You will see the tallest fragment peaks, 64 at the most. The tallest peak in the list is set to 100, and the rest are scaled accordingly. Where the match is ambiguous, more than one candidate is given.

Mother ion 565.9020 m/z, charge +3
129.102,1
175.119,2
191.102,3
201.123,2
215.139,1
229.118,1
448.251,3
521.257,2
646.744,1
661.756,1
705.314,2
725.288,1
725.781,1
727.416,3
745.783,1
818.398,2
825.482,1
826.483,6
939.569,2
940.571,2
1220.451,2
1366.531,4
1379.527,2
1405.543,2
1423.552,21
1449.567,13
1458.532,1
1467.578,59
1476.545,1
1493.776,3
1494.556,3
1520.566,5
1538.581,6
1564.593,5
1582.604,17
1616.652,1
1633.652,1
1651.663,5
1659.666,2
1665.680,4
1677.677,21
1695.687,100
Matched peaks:
175.119  y1 +R
448.251  y4 +ATT
1366.531  y12
1467.578  y13 +T
1582.604  y14 +D
229.118  b2 +LD
646.744  y11-17^2
1449.567  y13-18
725.288  y13-18^2
725.781  y13-17^2
1564.593  y14-18
201.123  a2
1695.687  precursor
Sequence: LDTGNYSWGSEATTR plus a calcium ion in place of two protons (+37.947 Da), site not determined, unlikely

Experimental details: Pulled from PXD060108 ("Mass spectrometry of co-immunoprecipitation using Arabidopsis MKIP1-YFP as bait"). Species sampled: Arabidopsis thaliana. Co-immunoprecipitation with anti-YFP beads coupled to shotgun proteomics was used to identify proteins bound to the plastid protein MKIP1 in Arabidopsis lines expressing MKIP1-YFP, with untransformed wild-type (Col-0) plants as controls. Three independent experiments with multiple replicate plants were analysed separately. Sample details: strain: Col-0; extract: anti-YFP co-immunoprecipitate. Digestion of the proteins employed trypsin. Recorded on Q Exactive. The peak lists were processed by MaxQuant, which moves fragments of known charge to their 1+ m/z.